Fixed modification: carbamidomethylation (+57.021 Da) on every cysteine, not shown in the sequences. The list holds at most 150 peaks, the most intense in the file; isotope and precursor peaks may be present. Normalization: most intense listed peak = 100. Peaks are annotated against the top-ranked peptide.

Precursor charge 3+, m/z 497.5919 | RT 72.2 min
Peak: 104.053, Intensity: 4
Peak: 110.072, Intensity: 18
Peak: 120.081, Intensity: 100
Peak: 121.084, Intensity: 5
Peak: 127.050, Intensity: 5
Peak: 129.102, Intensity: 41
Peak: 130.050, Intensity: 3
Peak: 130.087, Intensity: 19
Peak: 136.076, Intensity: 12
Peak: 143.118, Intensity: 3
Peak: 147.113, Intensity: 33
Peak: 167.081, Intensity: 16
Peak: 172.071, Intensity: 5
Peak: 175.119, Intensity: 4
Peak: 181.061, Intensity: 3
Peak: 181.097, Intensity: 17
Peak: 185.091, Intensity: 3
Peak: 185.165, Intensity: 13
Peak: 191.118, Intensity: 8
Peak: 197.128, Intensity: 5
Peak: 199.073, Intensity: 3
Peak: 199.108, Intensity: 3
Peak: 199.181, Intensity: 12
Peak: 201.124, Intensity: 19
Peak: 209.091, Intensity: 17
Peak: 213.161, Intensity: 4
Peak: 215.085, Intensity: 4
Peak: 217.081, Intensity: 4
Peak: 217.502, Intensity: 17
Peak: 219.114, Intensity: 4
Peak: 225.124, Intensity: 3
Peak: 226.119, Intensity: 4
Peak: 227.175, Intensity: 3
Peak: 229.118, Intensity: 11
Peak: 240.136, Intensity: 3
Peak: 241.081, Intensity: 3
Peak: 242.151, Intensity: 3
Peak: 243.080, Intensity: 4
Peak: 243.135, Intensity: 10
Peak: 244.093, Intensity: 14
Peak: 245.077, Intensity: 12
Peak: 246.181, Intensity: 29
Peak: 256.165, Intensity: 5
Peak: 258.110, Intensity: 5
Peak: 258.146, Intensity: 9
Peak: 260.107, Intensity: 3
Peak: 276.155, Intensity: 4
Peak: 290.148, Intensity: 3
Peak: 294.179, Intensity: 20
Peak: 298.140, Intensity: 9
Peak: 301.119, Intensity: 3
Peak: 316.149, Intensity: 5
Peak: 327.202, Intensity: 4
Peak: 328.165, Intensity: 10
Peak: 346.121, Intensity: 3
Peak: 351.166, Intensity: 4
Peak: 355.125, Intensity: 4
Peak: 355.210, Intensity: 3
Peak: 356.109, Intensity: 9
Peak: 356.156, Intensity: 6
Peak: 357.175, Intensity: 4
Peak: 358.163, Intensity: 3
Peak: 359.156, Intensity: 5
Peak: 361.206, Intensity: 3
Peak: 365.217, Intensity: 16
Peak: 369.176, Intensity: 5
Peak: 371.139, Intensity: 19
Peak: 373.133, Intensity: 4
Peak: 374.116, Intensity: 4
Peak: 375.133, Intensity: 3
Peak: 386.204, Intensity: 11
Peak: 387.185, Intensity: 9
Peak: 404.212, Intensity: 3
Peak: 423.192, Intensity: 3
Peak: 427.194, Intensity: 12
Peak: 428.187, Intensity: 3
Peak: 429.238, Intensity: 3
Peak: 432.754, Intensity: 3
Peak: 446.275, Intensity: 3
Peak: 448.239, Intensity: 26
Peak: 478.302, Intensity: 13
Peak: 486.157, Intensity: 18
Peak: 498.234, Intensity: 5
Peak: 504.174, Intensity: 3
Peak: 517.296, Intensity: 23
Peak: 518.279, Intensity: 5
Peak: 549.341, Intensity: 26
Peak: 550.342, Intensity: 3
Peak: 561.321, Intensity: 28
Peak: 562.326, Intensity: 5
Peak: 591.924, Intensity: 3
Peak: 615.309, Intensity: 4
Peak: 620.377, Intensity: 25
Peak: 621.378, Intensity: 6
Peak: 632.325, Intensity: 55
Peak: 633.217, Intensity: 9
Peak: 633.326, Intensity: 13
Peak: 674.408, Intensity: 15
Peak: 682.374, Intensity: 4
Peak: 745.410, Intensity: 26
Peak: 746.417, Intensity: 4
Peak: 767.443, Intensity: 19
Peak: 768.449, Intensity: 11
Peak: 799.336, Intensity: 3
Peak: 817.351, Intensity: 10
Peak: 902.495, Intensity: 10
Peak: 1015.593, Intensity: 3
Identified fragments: 147.11 y1 +K, 246.18 y2 +V, 361.21 y3 +D, 448.24 y4 +S, 561.32 y5 +L, 674.41 y6 +L, 359.16 b3 +DKD, 817.35 b7, 129.10 y1-18, 130.09 y1-17, 615.31 y11-18^2, 226.12 b2-18, 799.34 b7-18, 562.33 y5 isotope
Matches: {"DKDLSEELLSDVK": 0.99}
Monoisotopic mass: 1489.7512 Da; Precursor error: +1.8 ppm; Share of listed intensity explained: 21%; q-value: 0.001; Protein match: Anthranilate synthase component 1 (trpE, A0AAX1K1B5); Location: 285-297; Organism: Streptococcus mutans; Observed mass: 1489.754 Da; Order not fixed by the main ion series: D1-D3, L4-E7
Probably mixed in: EMQDELLDLQEK (3+), giving 276.16 y2, 404.21 y3, 504.17 b4, 517.30 y4, 632.33 y5, 633.22 b5, 745.41 y6

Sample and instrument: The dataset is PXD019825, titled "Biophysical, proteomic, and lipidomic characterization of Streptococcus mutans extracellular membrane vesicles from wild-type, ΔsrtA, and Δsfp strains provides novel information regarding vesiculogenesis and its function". Species sampled: Streptococcus mutans serotype C. Experimental condition: material: cytoplasmic membrane; medium: Terleckyj defined medium; genotype: srtA deletion. Protease: trypsin. Source instrument: Q Exactive HF.